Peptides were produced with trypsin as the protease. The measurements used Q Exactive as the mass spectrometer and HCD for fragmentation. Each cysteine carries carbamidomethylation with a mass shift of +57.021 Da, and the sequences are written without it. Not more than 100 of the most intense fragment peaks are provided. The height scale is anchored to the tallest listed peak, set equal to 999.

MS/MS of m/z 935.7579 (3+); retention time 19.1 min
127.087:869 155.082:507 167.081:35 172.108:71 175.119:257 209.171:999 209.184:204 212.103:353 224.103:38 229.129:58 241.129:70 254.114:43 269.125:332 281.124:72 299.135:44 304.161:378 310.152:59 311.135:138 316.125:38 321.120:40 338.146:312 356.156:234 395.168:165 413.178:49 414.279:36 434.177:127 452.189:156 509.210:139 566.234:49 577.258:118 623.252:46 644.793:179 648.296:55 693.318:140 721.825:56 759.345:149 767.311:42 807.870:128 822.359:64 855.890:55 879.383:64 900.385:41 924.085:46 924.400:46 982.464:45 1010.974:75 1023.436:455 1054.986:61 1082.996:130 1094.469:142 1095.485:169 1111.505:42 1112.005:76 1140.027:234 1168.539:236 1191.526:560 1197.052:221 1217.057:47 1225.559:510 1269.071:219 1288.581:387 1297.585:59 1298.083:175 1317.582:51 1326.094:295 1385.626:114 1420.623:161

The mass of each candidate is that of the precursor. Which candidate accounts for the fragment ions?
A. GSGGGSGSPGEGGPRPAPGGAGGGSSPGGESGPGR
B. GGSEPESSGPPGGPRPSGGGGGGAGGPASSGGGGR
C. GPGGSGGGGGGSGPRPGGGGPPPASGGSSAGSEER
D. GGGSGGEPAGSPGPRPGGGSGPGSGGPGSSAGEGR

Choice C (GPGGSGGGGGGSGPRPGGGGPPPASGGSSAGSEER).

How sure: 99%
Assigned peaks:
| m/z | ion |
|---|---|
| 127.087 | a2 |
| 1191.526 | y13 |
| 1225.559 | y30^2 |
| 155.082 | b2 |
| 1023.436 | y11 |
| 1288.581 | y14 |
| 304.161 | y2 |
| 212.103 | b3 |
| 269.125 | b4 |
| 338.146 | b5-H2O |
| 1326.094 | y33^2 |
| 175.119 | y1 |
| 1168.539 | y28^2 |
| 356.156 | b5 |
| 1140.027 | y27^2 |
| 1197.052 | y29^2 |
| 1269.071 | y31^2 |
| 644.793 | y14^2 |
| 1298.083 | y32^2 iso1 |
| 1095.485 | b15 |
| 395.168 | b6-H2O |
| 1420.623 | b20 |
| 452.189 | b7-H2O |
| 759.345 | b21^2 |
| 1094.469 | y12 |
| 693.318 | y15^2 |
| 509.210 | b8-H2O |
| 1082.996 | y25^2 |
| 807.870 | b22^2 |
| 577.258 | y5 |
| 1385.626 | y15 |
| 1112.005 | y26^2 iso1 |
| 1010.974 | y23^2 |
| 241.129 | a4 |
| 822.359 | y8 |
| 879.383 | y9 |
| 1297.585 | y32^2 |
| 721.825 | y16^2 |
| 648.296 | y6 |
| 855.890 | y20^2 |
| 1317.582 | y33-NH3^2 |
| 566.234 | b9-H2O |
| 413.178 | b6 |
| 623.252 | b10-H2O |
| 982.464 | y22^2 |
| 299.135 | int(PGGS) |
| 767.311 | b12-H2O |
| 1111.505 | y26^2 |